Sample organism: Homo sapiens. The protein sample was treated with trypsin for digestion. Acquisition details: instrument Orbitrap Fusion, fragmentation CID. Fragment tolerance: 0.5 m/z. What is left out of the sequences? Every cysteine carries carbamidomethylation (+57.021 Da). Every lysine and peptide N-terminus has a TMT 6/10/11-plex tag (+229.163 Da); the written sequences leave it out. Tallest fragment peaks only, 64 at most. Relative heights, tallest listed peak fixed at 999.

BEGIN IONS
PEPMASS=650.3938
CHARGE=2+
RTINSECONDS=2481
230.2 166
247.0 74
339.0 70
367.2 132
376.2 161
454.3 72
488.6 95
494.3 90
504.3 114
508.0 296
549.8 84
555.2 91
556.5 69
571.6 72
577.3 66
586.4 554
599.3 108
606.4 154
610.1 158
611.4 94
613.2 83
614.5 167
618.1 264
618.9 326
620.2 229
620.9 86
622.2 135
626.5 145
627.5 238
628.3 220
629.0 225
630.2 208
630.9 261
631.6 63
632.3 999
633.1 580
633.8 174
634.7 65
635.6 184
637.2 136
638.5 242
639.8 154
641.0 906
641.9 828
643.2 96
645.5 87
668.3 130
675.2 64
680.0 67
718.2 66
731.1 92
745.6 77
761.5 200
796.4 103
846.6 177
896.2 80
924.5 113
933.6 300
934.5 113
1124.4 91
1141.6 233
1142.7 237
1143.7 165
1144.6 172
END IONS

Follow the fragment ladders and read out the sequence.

The precursor is at m/z 650.3938, its charge is 2+, and its neutral mass is 1298.773 Da.

Take water plus a proton (19.018) as the start and read the y series from the C-terminus:
y1 376.2: +357.2 = K(+229.16)
y2 504.3: +128.1 = Q
y3 632.3: +128.0 = Q
y4 745.6: +113.3 = L/I
y5 846.6: +101.0 = T
y6 933.6: +87.0 = S
What is left from the last y ion to MH+: 366.2 = H with the terminal +229.16

With a proton (1.007) as the starting point, the b ladder from the N-terminus reads:
b1 367.2: +366.2 = H with the terminal +229.16
b2 454.3: +87.1 = S
b3 555.2: +100.9 = T
b4 668.3: +113.1 = L/I
b5 796.4: +128.1 = Q
b6 924.5: +128.1 = Q
From the last b ion up to MH+ less water: 357.3 = K(+229.16)

The matched sequence, HSTIQQK, has a theoretical mass of 1298.771 Da. These steps cannot tell L from I.

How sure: very high, 99%
What each peak is:
376.2 y1
504.3 y2
632.3 y3
745.6 y4
846.6 y5
933.6 y6
367.2 b1
454.3 b2
555.2 b3
668.3 b4
796.4 b5
924.5 b6
614.5 y3-H2O
641.0 precursor-H2O++
934.5 y6 iso1